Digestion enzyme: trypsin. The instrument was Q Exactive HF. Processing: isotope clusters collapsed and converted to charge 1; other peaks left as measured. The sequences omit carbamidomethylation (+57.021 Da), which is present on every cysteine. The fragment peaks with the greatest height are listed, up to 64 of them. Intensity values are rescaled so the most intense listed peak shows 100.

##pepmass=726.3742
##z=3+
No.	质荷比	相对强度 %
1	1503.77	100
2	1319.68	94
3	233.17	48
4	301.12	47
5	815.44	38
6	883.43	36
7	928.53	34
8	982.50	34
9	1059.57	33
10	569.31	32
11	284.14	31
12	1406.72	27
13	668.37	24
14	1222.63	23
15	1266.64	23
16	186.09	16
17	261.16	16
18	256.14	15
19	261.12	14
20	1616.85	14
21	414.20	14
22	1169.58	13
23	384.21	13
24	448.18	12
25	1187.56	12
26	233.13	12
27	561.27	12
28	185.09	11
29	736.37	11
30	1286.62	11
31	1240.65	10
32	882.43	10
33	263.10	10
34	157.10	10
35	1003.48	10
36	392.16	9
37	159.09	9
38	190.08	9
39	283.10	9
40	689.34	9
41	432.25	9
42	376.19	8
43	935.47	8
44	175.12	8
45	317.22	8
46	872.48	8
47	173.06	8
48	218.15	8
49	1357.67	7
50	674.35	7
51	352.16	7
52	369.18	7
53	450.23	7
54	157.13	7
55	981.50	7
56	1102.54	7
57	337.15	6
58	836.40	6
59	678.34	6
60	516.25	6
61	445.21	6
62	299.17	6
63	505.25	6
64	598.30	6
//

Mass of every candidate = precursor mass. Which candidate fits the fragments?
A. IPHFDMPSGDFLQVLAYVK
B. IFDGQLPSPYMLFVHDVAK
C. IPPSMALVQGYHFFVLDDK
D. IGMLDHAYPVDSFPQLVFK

Option: B; peptide: IFDGQLPSPYMLFVHDVAK. The number of matched b and y ions is 0 for A, 17 for B, 1 for C and 1 for D.

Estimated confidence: firm
Ions assigned: int(PS-CO) (157.10) | int(DG) (173.06) | int(PS) (185.09) | int(GQ) (186.09) | y2 (218.15) | int(PY-CO) (233.13) | a2 (233.17) | int(PY) (261.12) | b2 (261.16) | int(FD) (263.10) | int(GQL) (299.17) | int(DGQ) (301.12) | y3 (317.22) | int(VHD) (352.16) | b3 (376.19) | int(PYM) (392.16) | int(DGQL) (414.20) | y4 (432.25) | int(PSPY) (445.21) | int(FDGQ) (448.18) | int(PYML) (505.25) | b5 (561.27) | y5 (569.31) | y6 (668.37) | b6 (674.35) | int(PSPYML) (689.34) | y7 (815.44) | y8 (928.53) | y9 (1059.57) | y10 (1222.63) | y11 (1319.68) | y12 (1406.72) | y13 (1503.77) | y14 (1616.85)